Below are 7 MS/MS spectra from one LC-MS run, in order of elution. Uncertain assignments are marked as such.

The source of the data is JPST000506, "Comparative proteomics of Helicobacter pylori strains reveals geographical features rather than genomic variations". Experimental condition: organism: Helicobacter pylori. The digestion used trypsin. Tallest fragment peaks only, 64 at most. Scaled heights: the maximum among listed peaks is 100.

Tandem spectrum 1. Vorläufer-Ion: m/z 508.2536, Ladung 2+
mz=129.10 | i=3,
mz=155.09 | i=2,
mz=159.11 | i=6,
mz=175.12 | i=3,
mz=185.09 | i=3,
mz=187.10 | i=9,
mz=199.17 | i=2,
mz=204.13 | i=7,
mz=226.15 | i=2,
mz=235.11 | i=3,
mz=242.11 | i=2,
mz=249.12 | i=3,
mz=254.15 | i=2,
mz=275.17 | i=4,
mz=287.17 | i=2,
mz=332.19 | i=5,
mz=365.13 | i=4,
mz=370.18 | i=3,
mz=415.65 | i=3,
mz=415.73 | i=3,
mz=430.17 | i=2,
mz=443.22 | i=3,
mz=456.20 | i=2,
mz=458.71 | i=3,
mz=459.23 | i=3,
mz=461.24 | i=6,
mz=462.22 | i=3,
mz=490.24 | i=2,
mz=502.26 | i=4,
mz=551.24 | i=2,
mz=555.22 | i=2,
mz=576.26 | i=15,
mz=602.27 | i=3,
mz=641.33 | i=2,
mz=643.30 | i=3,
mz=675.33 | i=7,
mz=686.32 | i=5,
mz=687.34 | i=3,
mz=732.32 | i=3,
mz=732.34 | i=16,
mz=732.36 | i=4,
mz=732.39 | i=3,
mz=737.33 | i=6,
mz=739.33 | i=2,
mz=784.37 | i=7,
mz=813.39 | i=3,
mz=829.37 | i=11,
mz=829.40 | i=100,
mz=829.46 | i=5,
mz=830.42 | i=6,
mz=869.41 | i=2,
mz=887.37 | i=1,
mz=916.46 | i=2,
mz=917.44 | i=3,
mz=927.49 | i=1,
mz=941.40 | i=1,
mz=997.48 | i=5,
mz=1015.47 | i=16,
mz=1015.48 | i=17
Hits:
1. VSPGVDEGAK[Carbamidomethyl] (prob. 60%)
2. VSPGVDE[Carbamidomethyl]GAK (prob. 10%)
Localization is not certain.
Fragment annotation (top candidate):
mz=129.10 | i=3 | label=?,
mz=155.09 | i=2 | label=?,
mz=159.11 | i=6 | label=a2,
mz=175.12 | i=3 | label=?,
mz=185.09 | i=3 | label=internal SP,
mz=187.10 | i=9 | label=?,
mz=199.17 | i=2 | label=?,
mz=204.13 | i=7 | label=y1,
mz=226.15 | i=2 | label=?,
mz=235.11 | i=3 | label=?,
mz=242.11 | i=2 | label=?,
mz=249.12 | i=3 | label=?,
mz=254.15 | i=2 | label=internal PGV,
mz=275.17 | i=4 | label=y2,
mz=287.17 | i=2 | label=?,
mz=332.19 | i=5 | label=y3,
mz=365.13 | i=4 | label=?,
mz=370.18 | i=3 | label=?,
mz=415.65 | i=3 | label=?,
mz=415.73 | i=3 | label=?,
mz=430.17 | i=2 | label=?,
mz=443.22 | i=3 | label=y4-18,
mz=456.20 | i=2 | label=?,
mz=458.71 | i=3 | label=?,
mz=459.23 | i=3 | label=?,
mz=461.24 | i=6 | label=y4,
mz=462.22 | i=3 | label=?,
mz=490.24 | i=2 | label=?,
mz=502.26 | i=4 | label=?,
mz=551.24 | i=2 | label=?,
mz=555.22 | i=2 | label=?,
mz=576.26 | i=15 | label=y5,
mz=602.27 | i=3 | label=?,
mz=641.33 | i=2 | label=?,
mz=643.30 | i=3 | label=?,
mz=675.33 | i=7 | label=y6,
mz=686.32 | i=5 | label=?,
mz=687.34 | i=3 | label=?,
mz=732.32 | i=3 | label=?,
mz=732.34 | i=16 | label=?,
mz=732.36 | i=4 | label=y7,
mz=732.39 | i=3 | label=?,
mz=737.33 | i=6 | label=?,
mz=739.33 | i=2 | label=?,
mz=784.37 | i=7 | label=?,
mz=813.39 | i=3 | label=?,
mz=829.37 | i=11 | label=?,
mz=829.40 | i=100 | label=y8,
mz=829.46 | i=5 | label=?,
mz=830.42 | i=6 | label=?,
mz=869.41 | i=2 | label=?,
mz=887.37 | i=1 | label=?,
mz=916.46 | i=2 | label=?,
mz=917.44 | i=3 | label=?,
mz=927.49 | i=1 | label=?,
mz=941.40 | i=1 | label=?,
mz=997.48 | i=5 | label=?,
mz=1015.47 | i=16 | label=?,
mz=1015.48 | i=17 | label=?

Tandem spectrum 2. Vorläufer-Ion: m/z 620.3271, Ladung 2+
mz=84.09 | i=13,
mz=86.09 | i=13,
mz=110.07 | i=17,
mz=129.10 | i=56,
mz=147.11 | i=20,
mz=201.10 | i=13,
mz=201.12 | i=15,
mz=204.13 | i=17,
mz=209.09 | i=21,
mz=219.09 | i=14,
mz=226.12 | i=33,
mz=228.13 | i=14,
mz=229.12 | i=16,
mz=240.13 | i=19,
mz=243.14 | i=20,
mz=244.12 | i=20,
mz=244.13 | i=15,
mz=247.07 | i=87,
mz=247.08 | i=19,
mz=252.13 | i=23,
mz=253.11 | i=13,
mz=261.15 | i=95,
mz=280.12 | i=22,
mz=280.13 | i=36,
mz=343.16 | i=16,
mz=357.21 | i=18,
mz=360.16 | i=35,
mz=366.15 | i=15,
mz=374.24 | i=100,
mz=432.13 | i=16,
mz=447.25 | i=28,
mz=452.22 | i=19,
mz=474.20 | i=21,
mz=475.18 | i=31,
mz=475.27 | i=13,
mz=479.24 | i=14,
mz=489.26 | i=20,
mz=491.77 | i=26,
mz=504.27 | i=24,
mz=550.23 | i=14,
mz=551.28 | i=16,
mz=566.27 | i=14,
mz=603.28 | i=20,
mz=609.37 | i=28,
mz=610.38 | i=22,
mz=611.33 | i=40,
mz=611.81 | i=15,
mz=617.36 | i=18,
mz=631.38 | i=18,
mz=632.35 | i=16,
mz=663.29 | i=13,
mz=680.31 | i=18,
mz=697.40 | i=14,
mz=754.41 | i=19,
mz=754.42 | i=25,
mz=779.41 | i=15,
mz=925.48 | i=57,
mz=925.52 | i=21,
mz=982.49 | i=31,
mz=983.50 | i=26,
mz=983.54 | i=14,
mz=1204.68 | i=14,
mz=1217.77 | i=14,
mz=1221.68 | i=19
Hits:
1. EK[Carbamidomethyl]PMHISNVK (prob. 15%)
2. [Carbamidomethyl]-EKPMHISNVK (prob. 10%)
3. E[Carbamidomethyl]KPMHISNVK (prob. 5%)
Localization is not certain.
Fragment annotation (top candidate):
mz=84.09 | i=13 | label=?,
mz=86.09 | i=13 | label=?,
mz=110.07 | i=17 | label=immonium H,
mz=129.10 | i=56 | label=y1-18,
mz=147.11 | i=20 | label=?,
mz=201.10 | i=13 | label=?,
mz=201.12 | i=15 | label=?,
mz=204.13 | i=17 | label=?,
mz=209.09 | i=21 | label=?,
mz=219.09 | i=14 | label=?,
mz=226.12 | i=33 | label=?,
mz=228.13 | i=14 | label=?,
mz=229.12 | i=16 | label=?,
mz=240.13 | i=19 | label=?,
mz=243.14 | i=20 | label=?,
mz=244.12 | i=20 | label=?,
mz=244.13 | i=15 | label=?,
mz=247.07 | i=87 | label=?,
mz=247.08 | i=19 | label=?,
mz=252.13 | i=23 | label=?,
mz=253.11 | i=13 | label=?,
mz=261.15 | i=95 | label=?,
mz=280.12 | i=22 | label=?,
mz=280.13 | i=36 | label=?,
mz=343.16 | i=16 | label=?,
mz=357.21 | i=18 | label=?,
mz=360.16 | i=35 | label=?,
mz=366.15 | i=15 | label=?,
mz=374.24 | i=100 | label=?,
mz=432.13 | i=16 | label=?,
mz=447.25 | i=28 | label=y4,
mz=452.22 | i=19 | label=?,
mz=474.20 | i=21 | label=?,
mz=475.18 | i=31 | label=?,
mz=475.27 | i=13 | label=?,
mz=479.24 | i=14 | label=?,
mz=489.26 | i=20 | label=?,
mz=491.77 | i=26 | label=?,
mz=504.27 | i=24 | label=?,
mz=550.23 | i=14 | label=?,
mz=551.28 | i=16 | label=?,
mz=566.27 | i=14 | label=?,
mz=603.28 | i=20 | label=?,
mz=609.37 | i=28 | label=?,
mz=610.38 | i=22 | label=?,
mz=611.33 | i=40 | label=precursor-18^2+,
mz=611.81 | i=15 | label=precursor-17^2+,
mz=617.36 | i=18 | label=?,
mz=631.38 | i=18 | label=?,
mz=632.35 | i=16 | label=?,
mz=663.29 | i=13 | label=b5-17,
mz=680.31 | i=18 | label=b5,
mz=697.40 | i=14 | label=y6,
mz=754.41 | i=19 | label=?,
mz=754.42 | i=25 | label=?,
mz=779.41 | i=15 | label=?,
mz=925.48 | i=57 | label=y8,
mz=925.52 | i=21 | label=?,
mz=982.49 | i=31 | label=?,
mz=983.50 | i=26 | label=?,
mz=983.54 | i=14 | label=?,
mz=1204.68 | i=14 | label=?,
mz=1217.77 | i=14 | label=?,
mz=1221.68 | i=19 | label=?

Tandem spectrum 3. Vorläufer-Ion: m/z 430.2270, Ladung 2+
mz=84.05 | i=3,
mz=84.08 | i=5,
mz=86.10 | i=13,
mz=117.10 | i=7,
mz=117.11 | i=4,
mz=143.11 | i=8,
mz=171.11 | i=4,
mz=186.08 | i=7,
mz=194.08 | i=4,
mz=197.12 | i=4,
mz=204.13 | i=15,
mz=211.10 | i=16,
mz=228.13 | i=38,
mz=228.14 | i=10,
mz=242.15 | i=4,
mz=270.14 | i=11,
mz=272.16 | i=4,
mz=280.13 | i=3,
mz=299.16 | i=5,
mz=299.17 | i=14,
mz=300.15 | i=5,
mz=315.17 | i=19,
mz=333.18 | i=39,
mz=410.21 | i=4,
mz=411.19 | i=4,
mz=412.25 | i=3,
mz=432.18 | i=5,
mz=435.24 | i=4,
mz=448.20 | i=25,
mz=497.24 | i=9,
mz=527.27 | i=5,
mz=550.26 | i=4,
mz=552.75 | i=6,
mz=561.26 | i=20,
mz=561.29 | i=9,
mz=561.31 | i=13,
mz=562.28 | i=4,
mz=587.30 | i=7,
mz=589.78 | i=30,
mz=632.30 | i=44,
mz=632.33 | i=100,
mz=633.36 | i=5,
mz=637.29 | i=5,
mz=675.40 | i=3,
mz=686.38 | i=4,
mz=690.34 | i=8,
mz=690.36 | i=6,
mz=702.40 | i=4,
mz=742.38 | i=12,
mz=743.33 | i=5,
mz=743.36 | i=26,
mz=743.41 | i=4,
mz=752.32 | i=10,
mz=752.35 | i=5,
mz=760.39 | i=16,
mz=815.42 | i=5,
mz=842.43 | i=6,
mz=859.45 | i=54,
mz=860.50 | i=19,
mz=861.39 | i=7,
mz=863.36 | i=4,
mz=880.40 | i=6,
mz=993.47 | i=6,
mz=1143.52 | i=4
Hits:
1. VQALDEK[Carbamidomethyl] (prob. 70%)
2. VQALDE[Carbamidomethyl]K (prob. 5%)
Localization is not certain.
Fragment annotation (top candidate):
mz=84.05 | i=3 | label=?,
mz=84.08 | i=5 | label=?,
mz=86.10 | i=13 | label=immonium L/I,
mz=117.10 | i=7 | label=?,
mz=117.11 | i=4 | label=?,
mz=143.11 | i=8 | label=?,
mz=171.11 | i=4 | label=?,
mz=186.08 | i=7 | label=?,
mz=194.08 | i=4 | label=?,
mz=197.12 | i=4 | label=?,
mz=204.13 | i=15 | label=?,
mz=211.10 | i=16 | label=b2-17,
mz=228.13 | i=38 | label=?,
mz=228.14 | i=10 | label=?,
mz=242.15 | i=4 | label=?,
mz=270.14 | i=11 | label=?,
mz=272.16 | i=4 | label=?,
mz=280.13 | i=3 | label=?,
mz=299.16 | i=5 | label=?,
mz=299.17 | i=14 | label=b3,
mz=300.15 | i=5 | label=internal ALD,
mz=315.17 | i=19 | label=y2-18,
mz=333.18 | i=39 | label=y2,
mz=410.21 | i=4 | label=?,
mz=411.19 | i=4 | label=?,
mz=412.25 | i=3 | label=b4,
mz=432.18 | i=5 | label=?,
mz=435.24 | i=4 | label=?,
mz=448.20 | i=25 | label=y3,
mz=497.24 | i=9 | label=?,
mz=527.27 | i=5 | label=?,
mz=550.26 | i=4 | label=?,
mz=552.75 | i=6 | label=?,
mz=561.26 | i=20 | label=?,
mz=561.29 | i=9 | label=y4,
mz=561.31 | i=13 | label=?,
mz=562.28 | i=4 | label=?,
mz=587.30 | i=7 | label=?,
mz=589.78 | i=30 | label=?,
mz=632.30 | i=44 | label=?,
mz=632.33 | i=100 | label=y5,
mz=633.36 | i=5 | label=?,
mz=637.29 | i=5 | label=?,
mz=675.40 | i=3 | label=?,
mz=686.38 | i=4 | label=?,
mz=690.34 | i=8 | label=?,
mz=690.36 | i=6 | label=?,
mz=702.40 | i=4 | label=?,
mz=742.38 | i=12 | label=y6-18,
mz=743.33 | i=5 | label=?,
mz=743.36 | i=26 | label=y6-17,
mz=743.41 | i=4 | label=?,
mz=752.32 | i=10 | label=?,
mz=752.35 | i=5 | label=?,
mz=760.39 | i=16 | label=y6,
mz=815.42 | i=5 | label=?,
mz=842.43 | i=6 | label=?,
mz=859.45 | i=54 | label=precursor,
mz=860.50 | i=19 | label=?,
mz=861.39 | i=7 | label=?,
mz=863.36 | i=4 | label=?,
mz=880.40 | i=6 | label=?,
mz=993.47 | i=6 | label=?,
mz=1143.52 | i=4 | label=?

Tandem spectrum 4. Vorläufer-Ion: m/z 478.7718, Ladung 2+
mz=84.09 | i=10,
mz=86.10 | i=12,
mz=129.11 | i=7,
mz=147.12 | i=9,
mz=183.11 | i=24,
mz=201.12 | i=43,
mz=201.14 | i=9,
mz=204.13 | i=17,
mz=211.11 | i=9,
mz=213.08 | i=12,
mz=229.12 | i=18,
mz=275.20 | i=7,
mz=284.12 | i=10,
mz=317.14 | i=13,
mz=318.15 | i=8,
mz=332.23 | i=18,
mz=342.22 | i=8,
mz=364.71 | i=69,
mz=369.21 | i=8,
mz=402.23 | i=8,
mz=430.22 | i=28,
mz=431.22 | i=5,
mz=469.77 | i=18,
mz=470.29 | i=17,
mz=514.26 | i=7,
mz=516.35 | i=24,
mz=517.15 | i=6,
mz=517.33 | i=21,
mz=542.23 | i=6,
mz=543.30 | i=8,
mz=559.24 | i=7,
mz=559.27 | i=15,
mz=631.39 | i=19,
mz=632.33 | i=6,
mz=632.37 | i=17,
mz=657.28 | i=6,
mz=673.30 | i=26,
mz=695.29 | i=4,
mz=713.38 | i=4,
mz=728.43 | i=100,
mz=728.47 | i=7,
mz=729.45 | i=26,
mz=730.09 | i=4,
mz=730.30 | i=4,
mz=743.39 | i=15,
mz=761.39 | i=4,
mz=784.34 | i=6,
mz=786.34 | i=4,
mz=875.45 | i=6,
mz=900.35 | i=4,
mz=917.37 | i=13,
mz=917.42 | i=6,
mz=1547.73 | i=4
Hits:
1. EVPDAIKK[Carbamidomethyl] (prob. 45%)
Fragment annotation:
mz=84.09 | i=10 | label=?,
mz=86.10 | i=12 | label=?,
mz=129.11 | i=7 | label=?,
mz=147.12 | i=9 | label=?,
mz=183.11 | i=24 | label=?,
mz=201.12 | i=43 | label=?,
mz=201.14 | i=9 | label=?,
mz=204.13 | i=17 | label=y1,
mz=211.11 | i=9 | label=b2-18,
mz=213.08 | i=12 | label=?,
mz=229.12 | i=18 | label=b2,
mz=275.20 | i=7 | label=?,
mz=284.12 | i=10 | label=internal PDA,
mz=317.14 | i=13 | label=?,
mz=318.15 | i=8 | label=?,
mz=332.23 | i=18 | label=y2,
mz=342.22 | i=8 | label=?,
mz=364.71 | i=69 | label=y6^2+,
mz=369.21 | i=8 | label=?,
mz=402.23 | i=8 | label=?,
mz=430.22 | i=28 | label=?,
mz=431.22 | i=5 | label=?,
mz=469.77 | i=18 | label=precursor-18^2+,
mz=470.29 | i=17 | label=?,
mz=514.26 | i=7 | label=?,
mz=516.35 | i=24 | label=y4,
mz=517.15 | i=6 | label=?,
mz=517.33 | i=21 | label=?,
mz=542.23 | i=6 | label=?,
mz=543.30 | i=8 | label=?,
mz=559.24 | i=7 | label=?,
mz=559.27 | i=15 | label=?,
mz=631.39 | i=19 | label=y5,
mz=632.33 | i=6 | label=?,
mz=632.37 | i=17 | label=?,
mz=657.28 | i=6 | label=?,
mz=673.30 | i=26 | label=?,
mz=695.29 | i=4 | label=?,
mz=713.38 | i=4 | label=?,
mz=728.43 | i=100 | label=y6,
mz=728.47 | i=7 | label=?,
mz=729.45 | i=26 | label=?,
mz=730.09 | i=4 | label=?,
mz=730.30 | i=4 | label=?,
mz=743.39 | i=15 | label=?,
mz=761.39 | i=4 | label=?,
mz=784.34 | i=6 | label=?,
mz=786.34 | i=4 | label=?,
mz=875.45 | i=6 | label=?,
mz=900.35 | i=4 | label=?,
mz=917.37 | i=13 | label=?,
mz=917.42 | i=6 | label=?,
mz=1547.73 | i=4 | label=?

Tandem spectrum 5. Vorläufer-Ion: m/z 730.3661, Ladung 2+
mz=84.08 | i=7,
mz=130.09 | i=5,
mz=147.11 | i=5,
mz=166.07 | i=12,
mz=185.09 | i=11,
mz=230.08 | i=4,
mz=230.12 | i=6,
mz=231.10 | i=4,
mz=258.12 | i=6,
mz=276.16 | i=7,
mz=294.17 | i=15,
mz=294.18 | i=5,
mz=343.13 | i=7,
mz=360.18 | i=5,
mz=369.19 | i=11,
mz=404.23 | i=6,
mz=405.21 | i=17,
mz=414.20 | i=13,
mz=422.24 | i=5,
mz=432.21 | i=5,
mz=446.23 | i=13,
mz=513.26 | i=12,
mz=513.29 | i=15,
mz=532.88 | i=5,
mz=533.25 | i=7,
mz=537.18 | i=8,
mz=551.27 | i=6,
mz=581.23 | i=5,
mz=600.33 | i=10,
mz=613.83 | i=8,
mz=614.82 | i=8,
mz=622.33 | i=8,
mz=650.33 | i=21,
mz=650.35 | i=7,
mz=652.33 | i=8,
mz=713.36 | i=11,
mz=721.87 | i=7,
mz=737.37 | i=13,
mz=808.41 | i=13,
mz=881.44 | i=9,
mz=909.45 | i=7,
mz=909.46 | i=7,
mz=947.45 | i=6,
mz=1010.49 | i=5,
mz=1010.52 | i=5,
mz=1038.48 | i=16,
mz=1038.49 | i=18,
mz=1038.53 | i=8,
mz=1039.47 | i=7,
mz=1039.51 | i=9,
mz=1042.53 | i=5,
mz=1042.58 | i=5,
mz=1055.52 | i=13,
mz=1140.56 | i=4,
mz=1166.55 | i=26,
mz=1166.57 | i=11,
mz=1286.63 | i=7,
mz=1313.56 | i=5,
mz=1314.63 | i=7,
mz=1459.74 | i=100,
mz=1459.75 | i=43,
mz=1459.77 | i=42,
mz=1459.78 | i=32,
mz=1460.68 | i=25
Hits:
1. [Carbamidomethyl]-RAEVHSATEQFK (prob. 65%)
2. RAE[Carbamidomethyl]VHSATEQFK (prob. 5%)
Localization is not certain.
Fragment annotation (top candidate):
mz=84.08 | i=7 | label=?,
mz=130.09 | i=5 | label=?,
mz=147.11 | i=5 | label=y1,
mz=166.07 | i=12 | label=?,
mz=185.09 | i=11 | label=?,
mz=230.08 | i=4 | label=?,
mz=230.12 | i=6 | label=?,
mz=231.10 | i=4 | label=?,
mz=258.12 | i=6 | label=?,
mz=276.16 | i=7 | label=?,
mz=294.17 | i=15 | label=?,
mz=294.18 | i=5 | label=y2,
mz=343.13 | i=7 | label=?,
mz=360.18 | i=5 | label=b6-18^2+,
mz=369.19 | i=11 | label=b6^2+,
mz=404.23 | i=6 | label=y3-18,
mz=405.21 | i=17 | label=y3-17,
mz=414.20 | i=13 | label=b3,
mz=422.24 | i=5 | label=y3,
mz=432.21 | i=5 | label=?,
mz=446.23 | i=13 | label=b8-18^2+,
mz=513.26 | i=12 | label=?,
mz=513.29 | i=15 | label=?,
mz=532.88 | i=5 | label=?,
mz=533.25 | i=7 | label=?,
mz=537.18 | i=8 | label=?,
mz=551.27 | i=6 | label=y4,
mz=581.23 | i=5 | label=?,
mz=600.33 | i=10 | label=?,
mz=613.83 | i=8 | label=?,
mz=614.82 | i=8 | label=?,
mz=622.33 | i=8 | label=?,
mz=650.33 | i=21 | label=b5,
mz=650.35 | i=7 | label=?,
mz=652.33 | i=8 | label=y5,
mz=713.36 | i=11 | label=?,
mz=721.87 | i=7 | label=precursor-17^2+,
mz=737.37 | i=13 | label=b6,
mz=808.41 | i=13 | label=b7,
mz=881.44 | i=9 | label=?,
mz=909.45 | i=7 | label=b8,
mz=909.46 | i=7 | label=?,
mz=947.45 | i=6 | label=y8,
mz=1010.49 | i=5 | label=?,
mz=1010.52 | i=5 | label=?,
mz=1038.48 | i=16 | label=?,
mz=1038.49 | i=18 | label=b9,
mz=1038.53 | i=8 | label=?,
mz=1039.47 | i=7 | label=?,
mz=1039.51 | i=9 | label=?,
mz=1042.53 | i=5 | label=?,
mz=1042.58 | i=5 | label=?,
mz=1055.52 | i=13 | label=?,
mz=1140.56 | i=4 | label=?,
mz=1166.55 | i=26 | label=b10,
mz=1166.57 | i=11 | label=?,
mz=1286.63 | i=7 | label=?,
mz=1313.56 | i=5 | label=?,
mz=1314.63 | i=7 | label=?,
mz=1459.74 | i=100 | label=precursor,
mz=1459.75 | i=43 | label=?,
mz=1459.77 | i=42 | label=?,
mz=1459.78 | i=32 | label=?,
mz=1460.68 | i=25 | label=?

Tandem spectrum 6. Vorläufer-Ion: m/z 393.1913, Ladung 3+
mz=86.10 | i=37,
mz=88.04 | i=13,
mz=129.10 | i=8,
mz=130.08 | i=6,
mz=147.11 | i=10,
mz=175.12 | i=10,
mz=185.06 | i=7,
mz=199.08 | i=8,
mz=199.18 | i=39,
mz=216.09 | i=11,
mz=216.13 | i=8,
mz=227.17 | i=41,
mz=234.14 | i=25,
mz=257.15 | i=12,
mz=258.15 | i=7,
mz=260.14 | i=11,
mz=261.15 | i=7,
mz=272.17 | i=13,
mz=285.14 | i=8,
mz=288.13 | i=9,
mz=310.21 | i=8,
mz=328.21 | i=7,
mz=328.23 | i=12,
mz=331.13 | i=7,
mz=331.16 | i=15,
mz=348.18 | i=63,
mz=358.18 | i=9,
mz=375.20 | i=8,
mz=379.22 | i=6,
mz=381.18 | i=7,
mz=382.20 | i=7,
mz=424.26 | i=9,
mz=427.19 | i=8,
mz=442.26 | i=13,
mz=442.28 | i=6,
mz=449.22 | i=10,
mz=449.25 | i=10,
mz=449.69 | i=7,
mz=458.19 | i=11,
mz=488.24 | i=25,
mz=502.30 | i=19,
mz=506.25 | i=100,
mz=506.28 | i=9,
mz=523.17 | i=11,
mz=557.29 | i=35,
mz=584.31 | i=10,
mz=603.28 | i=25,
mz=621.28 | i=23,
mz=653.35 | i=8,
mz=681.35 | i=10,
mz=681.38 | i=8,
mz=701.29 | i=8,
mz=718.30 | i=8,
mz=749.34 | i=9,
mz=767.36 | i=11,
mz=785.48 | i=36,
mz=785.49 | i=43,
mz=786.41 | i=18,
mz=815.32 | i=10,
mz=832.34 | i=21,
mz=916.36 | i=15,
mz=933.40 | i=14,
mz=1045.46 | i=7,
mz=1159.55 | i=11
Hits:
1. LLTNDN[Deamidated]GTNSK (prob. 99%)
Precursor error: -8.6 ppm
Matched intensity: 48%
Bonds covered: 9 of 10
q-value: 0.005
Fragment annotation:
mz=86.10 | i=37 | label=?,
mz=88.04 | i=13 | label=?,
mz=129.10 | i=8 | label=?,
mz=130.08 | i=6 | label=y1-17,
mz=147.11 | i=10 | label=y1,
mz=175.12 | i=10 | label=?,
mz=185.06 | i=7 | label=?,
mz=199.08 | i=8 | label=?,
mz=199.18 | i=39 | label=a2,
mz=216.09 | i=11 | label=?,
mz=216.13 | i=8 | label=y2-18,
mz=227.17 | i=41 | label=b2,
mz=234.14 | i=25 | label=y2,
mz=257.15 | i=12 | label=?,
mz=258.15 | i=7 | label=?,
mz=260.14 | i=11 | label=?,
mz=261.15 | i=7 | label=?,
mz=272.17 | i=13 | label=?,
mz=285.14 | i=8 | label=?,
mz=288.13 | i=9 | label=?,
mz=310.21 | i=8 | label=b3-18,
mz=328.21 | i=7 | label=?,
mz=328.23 | i=12 | label=b3,
mz=331.13 | i=7 | label=?,
mz=331.16 | i=15 | label=y3-17,
mz=348.18 | i=63 | label=y3,
mz=358.18 | i=9 | label=?,
mz=375.20 | i=8 | label=?,
mz=379.22 | i=6 | label=?,
mz=381.18 | i=7 | label=?,
mz=382.20 | i=7 | label=?,
mz=424.26 | i=9 | label=b4-18,
mz=427.19 | i=8 | label=?,
mz=442.26 | i=13 | label=b4,
mz=442.28 | i=6 | label=?,
mz=449.22 | i=10 | label=y4,
mz=449.25 | i=10 | label=?,
mz=449.69 | i=7 | label=?,
mz=458.19 | i=11 | label=?,
mz=488.24 | i=25 | label=y5-18,
mz=502.30 | i=19 | label=?,
mz=506.25 | i=100 | label=y5,
mz=506.28 | i=9 | label=?,
mz=523.17 | i=11 | label=?,
mz=557.29 | i=35 | label=b5,
mz=584.31 | i=10 | label=?,
mz=603.28 | i=25 | label=?,
mz=621.28 | i=23 | label=y6,
mz=653.35 | i=8 | label=?,
mz=681.35 | i=10 | label=?,
mz=681.38 | i=8 | label=?,
mz=701.29 | i=8 | label=?,
mz=718.30 | i=8 | label=y7-18,
mz=749.34 | i=9 | label=?,
mz=767.36 | i=11 | label=?,
mz=785.48 | i=36 | label=?,
mz=785.49 | i=43 | label=?,
mz=786.41 | i=18 | label=?,
mz=815.32 | i=10 | label=?,
mz=832.34 | i=21 | label=y8-18,
mz=916.36 | i=15 | label=?,
mz=933.40 | i=14 | label=y9-18,
mz=1045.46 | i=7 | label=?,
mz=1159.55 | i=11 | label=?

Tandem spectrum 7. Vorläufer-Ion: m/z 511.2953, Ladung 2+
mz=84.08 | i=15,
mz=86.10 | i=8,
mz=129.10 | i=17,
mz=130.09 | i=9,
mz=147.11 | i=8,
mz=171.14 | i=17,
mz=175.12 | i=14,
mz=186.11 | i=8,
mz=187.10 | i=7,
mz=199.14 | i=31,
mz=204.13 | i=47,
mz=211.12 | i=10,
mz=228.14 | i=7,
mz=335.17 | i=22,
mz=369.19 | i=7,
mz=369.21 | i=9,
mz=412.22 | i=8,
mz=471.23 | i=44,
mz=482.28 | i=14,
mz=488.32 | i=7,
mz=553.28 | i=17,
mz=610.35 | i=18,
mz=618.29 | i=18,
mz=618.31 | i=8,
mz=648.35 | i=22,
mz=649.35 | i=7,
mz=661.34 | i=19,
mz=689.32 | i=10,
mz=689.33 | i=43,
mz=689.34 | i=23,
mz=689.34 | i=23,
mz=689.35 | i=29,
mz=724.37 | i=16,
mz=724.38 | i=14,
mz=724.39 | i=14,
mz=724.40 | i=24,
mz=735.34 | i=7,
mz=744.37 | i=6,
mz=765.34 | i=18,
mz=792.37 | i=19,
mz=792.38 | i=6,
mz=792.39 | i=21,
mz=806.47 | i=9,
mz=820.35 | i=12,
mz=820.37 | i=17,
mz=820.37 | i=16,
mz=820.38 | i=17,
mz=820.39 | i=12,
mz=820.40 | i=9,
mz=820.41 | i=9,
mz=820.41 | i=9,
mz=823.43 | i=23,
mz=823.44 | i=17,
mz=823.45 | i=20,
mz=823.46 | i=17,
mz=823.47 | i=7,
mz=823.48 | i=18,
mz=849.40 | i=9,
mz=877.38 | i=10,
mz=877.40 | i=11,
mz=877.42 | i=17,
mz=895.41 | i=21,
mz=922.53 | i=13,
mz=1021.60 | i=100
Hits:
1. VVVNQLH[Carbamidomethyl]R (prob. 40%)
Fragment annotation:
mz=84.08 | i=15 | label=?,
mz=86.10 | i=8 | label=?,
mz=129.10 | i=17 | label=?,
mz=130.09 | i=9 | label=?,
mz=147.11 | i=8 | label=?,
mz=171.14 | i=17 | label=?,
mz=175.12 | i=14 | label=y1,
mz=186.11 | i=8 | label=?,
mz=187.10 | i=7 | label=?,
mz=199.14 | i=31 | label=b2,
mz=204.13 | i=47 | label=?,
mz=211.12 | i=10 | label=?,
mz=228.14 | i=7 | label=?,
mz=335.17 | i=22 | label=?,
mz=369.19 | i=7 | label=?,
mz=369.21 | i=9 | label=y2,
mz=412.22 | i=8 | label=y6^2+,
mz=471.23 | i=44 | label=?,
mz=482.28 | i=14 | label=y3,
mz=488.32 | i=7 | label=?,
mz=553.28 | i=17 | label=?,
mz=610.35 | i=18 | label=y4,
mz=618.29 | i=18 | label=?,
mz=618.31 | i=8 | label=?,
mz=648.35 | i=22 | label=?,
mz=649.35 | i=7 | label=?,
mz=661.34 | i=19 | label=?,
mz=689.32 | i=10 | label=?,
mz=689.33 | i=43 | label=?,
mz=689.34 | i=23 | label=?,
mz=689.34 | i=23 | label=?,
mz=689.35 | i=29 | label=?,
mz=724.37 | i=16 | label=?,
mz=724.38 | i=14 | label=y5,
mz=724.39 | i=14 | label=?,
mz=724.40 | i=24 | label=?,
mz=735.34 | i=7 | label=?,
mz=744.37 | i=6 | label=?,
mz=765.34 | i=18 | label=?,
mz=792.37 | i=19 | label=?,
mz=792.38 | i=6 | label=?,
mz=792.39 | i=21 | label=?,
mz=806.47 | i=9 | label=?,
mz=820.35 | i=12 | label=?,
mz=820.37 | i=17 | label=?,
mz=820.37 | i=16 | label=?,
mz=820.38 | i=17 | label=?,
mz=820.39 | i=12 | label=?,
mz=820.40 | i=9 | label=?,
mz=820.41 | i=9 | label=?,
mz=820.41 | i=9 | label=?,
mz=823.43 | i=23 | label=?,
mz=823.44 | i=17 | label=?,
mz=823.45 | i=20 | label=y6,
mz=823.46 | i=17 | label=?,
mz=823.47 | i=7 | label=?,
mz=823.48 | i=18 | label=?,
mz=849.40 | i=9 | label=?,
mz=877.38 | i=10 | label=?,
mz=877.40 | i=11 | label=?,
mz=877.42 | i=17 | label=?,
mz=895.41 | i=21 | label=?,
mz=922.53 | i=13 | label=y7,
mz=1021.60 | i=100 | label=?